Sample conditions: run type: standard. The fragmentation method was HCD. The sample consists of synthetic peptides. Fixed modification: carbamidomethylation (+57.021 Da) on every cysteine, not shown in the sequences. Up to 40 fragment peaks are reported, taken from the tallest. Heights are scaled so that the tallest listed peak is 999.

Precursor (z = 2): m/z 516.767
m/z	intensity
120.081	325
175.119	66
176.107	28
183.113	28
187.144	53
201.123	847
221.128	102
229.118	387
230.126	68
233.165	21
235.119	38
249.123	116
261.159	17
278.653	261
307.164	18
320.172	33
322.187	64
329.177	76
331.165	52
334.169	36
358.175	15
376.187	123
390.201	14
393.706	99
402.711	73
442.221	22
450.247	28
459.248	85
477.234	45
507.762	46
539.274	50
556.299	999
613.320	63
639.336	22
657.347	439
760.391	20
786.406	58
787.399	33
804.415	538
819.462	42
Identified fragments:
ion	m/z
immonium F	120.081
y1	175.119
a2	201.123
int(FT-28)	221.128
b2	229.118
int(LF-28)	233.165
int(PH)	235.119
int(FT)	249.123
int(LF)	261.159
y4(2+)	278.653
y5-18(2+)	320.172
y2	322.187
y5(2+)	329.177
b3-18	358.175
b3	376.187
y6-18(2+)	393.706
y6(2+)	402.711
y3-17	442.221
y7-18(2+)	450.247
y3	459.248
b4	477.234
precursor-18(2+)	507.762
y4-17	539.274
y4	556.299
y5-18	639.336
y5	657.347
y6-18	786.406
y6	804.415
Best candidate: DLFTPHFR
P(correct): 99%
Other contenders: none
Formula: C49H69N13O12; Calculated mass: 1031.5189 Da; Matched intensity: 92%; Bond coverage: 6 of 7